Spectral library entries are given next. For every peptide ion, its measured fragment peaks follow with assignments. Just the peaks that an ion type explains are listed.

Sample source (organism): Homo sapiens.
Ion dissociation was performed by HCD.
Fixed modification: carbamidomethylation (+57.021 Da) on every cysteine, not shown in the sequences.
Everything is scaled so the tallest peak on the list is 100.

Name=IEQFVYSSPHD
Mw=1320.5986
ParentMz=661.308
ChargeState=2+
m/z|rel_int|ion
110.071|22.9|imm. H
120.081|21.7|imm. F
136.075|26.6|imm. Y
215.139|52.8|a(2)
235.119|43.8|int(PH)
243.134|39.1|b(2)
248.139|11.6|int(QF-CO)
253.092|12.1|y(2)-H2O
271.103|62.5|y(2)
276.133|15.0|int(QF)
350.145|18.1|y(3)-H2O
368.156|100.0|y(3)
371.192|30.8|b(3)
437.178|6.1|y(4)-H2O
455.187|12.2|y(4)
518.262|5.4|b(4)
531.236|18.2|y(9)-H2O(2+)
542.219|31.2|y(5)
705.284|61.6|y(6)
804.352|29.5|y(7)
951.422|14.1|y(8)
1062.461|6.1|y(9)-NH3
//
Reliability: near certain